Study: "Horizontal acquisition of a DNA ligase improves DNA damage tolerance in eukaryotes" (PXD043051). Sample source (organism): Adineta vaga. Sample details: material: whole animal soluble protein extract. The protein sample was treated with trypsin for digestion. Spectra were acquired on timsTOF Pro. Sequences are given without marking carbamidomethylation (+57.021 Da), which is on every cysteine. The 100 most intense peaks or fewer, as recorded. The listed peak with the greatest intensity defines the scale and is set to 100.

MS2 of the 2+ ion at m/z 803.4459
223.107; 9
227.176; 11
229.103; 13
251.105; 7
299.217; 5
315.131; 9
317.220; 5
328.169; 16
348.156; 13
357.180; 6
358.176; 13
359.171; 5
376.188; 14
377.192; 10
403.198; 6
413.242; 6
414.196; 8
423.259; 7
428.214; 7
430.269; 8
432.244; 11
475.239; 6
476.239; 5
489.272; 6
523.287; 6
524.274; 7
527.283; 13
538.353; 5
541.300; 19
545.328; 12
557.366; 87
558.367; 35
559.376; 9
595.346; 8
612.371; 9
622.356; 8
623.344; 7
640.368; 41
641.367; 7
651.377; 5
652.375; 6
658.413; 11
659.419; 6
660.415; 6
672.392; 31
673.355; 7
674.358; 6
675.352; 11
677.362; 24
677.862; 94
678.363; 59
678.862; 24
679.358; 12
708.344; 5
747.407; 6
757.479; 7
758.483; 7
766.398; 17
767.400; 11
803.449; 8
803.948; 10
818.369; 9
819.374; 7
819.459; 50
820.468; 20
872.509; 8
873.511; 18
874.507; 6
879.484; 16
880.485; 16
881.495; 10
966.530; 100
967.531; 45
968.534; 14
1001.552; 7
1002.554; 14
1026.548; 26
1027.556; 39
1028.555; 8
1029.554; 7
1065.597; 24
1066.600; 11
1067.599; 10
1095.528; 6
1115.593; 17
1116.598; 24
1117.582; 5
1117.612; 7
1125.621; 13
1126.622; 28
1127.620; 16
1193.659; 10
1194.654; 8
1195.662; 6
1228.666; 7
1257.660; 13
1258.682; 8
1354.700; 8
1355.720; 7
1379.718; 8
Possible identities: {"LLADQVFFDPSLLK": "high"}
Mods: none
Elemental formula: C77H120N16O21
Calculated monoisotopic mass: 1604.8814 Da
Precursor mass error: -2.6 ppm
Share of listed intensity explained: 41%
Bond coverage: 7 of 13
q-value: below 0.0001
Residues the ladder does not order: A3-D4, P10-K14
Annotated peaks:
m/z 227.18: b(2)
m/z 315.13: int. ADQ
m/z 413.24: b(4)
m/z 414.20: int. ADQV
m/z 428.21: int. LADQ
m/z 523.29: b(5)-H2O
m/z 524.27: b(5)-NH3
m/z 541.30: b(5)
m/z 557.37: y(5)
m/z 558.37: y(5)+i
m/z 612.37: a(6)
m/z 622.36: b(6)-H2O
m/z 623.34: b(6)-NH3
m/z 640.37: b(6)
m/z 641.37: b(6)+i
m/z 672.39: y(6)
m/z 803.45: p²⁺
m/z 803.95: p²⁺+i
m/z 819.46: y(7)
m/z 820.47: y(7)+i
m/z 966.53: y(8)
m/z 967.53: y(8)+i
m/z 968.53: y(8)+2i
m/z 1065.60: y(9)
m/z 1066.60: y(9)+i
m/z 1067.60: y(9)+2i
m/z 1193.66: y(10)
m/z 1194.65: y(10)+i
m/z 1195.66: y(10)+2i
m/z 1379.72: y(12)
Looks chimeric with: SYPMVFLDDIYLK/2 at m/z 802.41, with b(2) 251.11, b(3) 348.16, y(3) 423.26, y(6) 766.40, y(7) 879.48, y(8) 1026.55, y(9) 1125.62